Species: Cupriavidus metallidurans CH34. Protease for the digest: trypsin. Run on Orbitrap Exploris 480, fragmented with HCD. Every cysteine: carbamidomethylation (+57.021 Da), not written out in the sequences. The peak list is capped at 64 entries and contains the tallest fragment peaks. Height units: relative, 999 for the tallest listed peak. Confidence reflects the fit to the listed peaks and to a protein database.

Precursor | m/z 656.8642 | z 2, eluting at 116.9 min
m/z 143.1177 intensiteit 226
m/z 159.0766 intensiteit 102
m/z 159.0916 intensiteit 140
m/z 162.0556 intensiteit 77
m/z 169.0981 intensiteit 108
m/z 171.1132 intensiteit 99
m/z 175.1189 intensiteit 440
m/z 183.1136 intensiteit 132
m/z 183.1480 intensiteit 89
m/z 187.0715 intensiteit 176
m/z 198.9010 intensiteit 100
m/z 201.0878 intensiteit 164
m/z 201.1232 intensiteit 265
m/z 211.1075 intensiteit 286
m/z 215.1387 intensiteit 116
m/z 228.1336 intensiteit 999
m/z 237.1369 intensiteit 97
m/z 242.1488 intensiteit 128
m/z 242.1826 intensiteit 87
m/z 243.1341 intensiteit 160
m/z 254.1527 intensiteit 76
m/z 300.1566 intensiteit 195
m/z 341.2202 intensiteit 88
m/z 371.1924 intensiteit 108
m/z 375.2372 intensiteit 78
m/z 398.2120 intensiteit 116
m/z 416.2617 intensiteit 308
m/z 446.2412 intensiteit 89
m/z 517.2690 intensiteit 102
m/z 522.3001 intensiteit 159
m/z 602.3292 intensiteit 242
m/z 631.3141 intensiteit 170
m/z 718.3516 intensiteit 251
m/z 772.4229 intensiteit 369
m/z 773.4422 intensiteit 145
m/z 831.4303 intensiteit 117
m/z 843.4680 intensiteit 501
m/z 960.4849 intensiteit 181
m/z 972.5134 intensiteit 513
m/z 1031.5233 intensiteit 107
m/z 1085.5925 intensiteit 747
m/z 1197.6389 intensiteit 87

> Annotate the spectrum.
143.1177 internal GI-CO, 159.0766 internal AD-CO, 171.1132 internal GI, 175.1189 y1, 187.0715 internal AD, 201.0878 internal EA, 211.1075 b2-NH3, 215.1387 internal LE-CO, 228.1336 b2, 242.1488 internal QL, 243.1341 internal LE, 300.1566 internal IAD, 341.2202 b3, 371.1924 internal QLE, 416.2617 y4, 602.3292 y6, 772.4229 y8, 843.4680 y9, 972.5134 y10, 1085.5925 y11

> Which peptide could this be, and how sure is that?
{"VQLEAGIADAVAR": 0.99}

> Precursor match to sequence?
From the calculated m/z, 656.8646, an error of -0.6 ppm follows.

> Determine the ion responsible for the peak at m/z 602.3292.
The peak at m/z 602.3292 is assigned to y6, which represents the last 6 residues (ADAVAR), charge 1+.

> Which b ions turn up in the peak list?
b2 and b3.